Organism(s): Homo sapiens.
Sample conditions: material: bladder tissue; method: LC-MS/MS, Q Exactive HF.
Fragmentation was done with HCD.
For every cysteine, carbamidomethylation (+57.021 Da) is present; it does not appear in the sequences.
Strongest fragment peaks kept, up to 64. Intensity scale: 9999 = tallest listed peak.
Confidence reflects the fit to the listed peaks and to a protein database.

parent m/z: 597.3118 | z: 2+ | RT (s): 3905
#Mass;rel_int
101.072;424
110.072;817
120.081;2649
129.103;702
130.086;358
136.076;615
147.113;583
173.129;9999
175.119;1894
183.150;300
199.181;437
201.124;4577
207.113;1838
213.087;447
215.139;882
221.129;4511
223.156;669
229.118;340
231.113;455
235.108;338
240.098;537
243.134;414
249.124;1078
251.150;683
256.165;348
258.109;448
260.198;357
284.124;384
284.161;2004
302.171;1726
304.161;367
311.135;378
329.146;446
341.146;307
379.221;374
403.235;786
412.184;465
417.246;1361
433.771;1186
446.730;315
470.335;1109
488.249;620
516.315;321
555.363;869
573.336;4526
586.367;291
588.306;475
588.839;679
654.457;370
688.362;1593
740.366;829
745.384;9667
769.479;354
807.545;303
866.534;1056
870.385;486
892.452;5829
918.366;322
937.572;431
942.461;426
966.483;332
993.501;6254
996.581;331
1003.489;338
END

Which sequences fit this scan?
SLTFGDGVLER (0.99)

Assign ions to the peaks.
175.119 y1
304.161 y2
417.246 y3
516.315 y4
573.336 y5
688.362 y6
745.384 y7
892.452 y8
446.730 y8(2+)
993.501 y9
201.124 b2
302.171 b3
284.161 b3-H2O
488.249 b5-H2O
173.129 a2
588.306 precursor-H2O(2+)
215.139 internal-LT
221.129 internal-TF-CO
231.113 internal-TF-H2O
243.134 internal-LE
249.124 internal-TF
329.146 internal-GDGV
120.081 Imm-F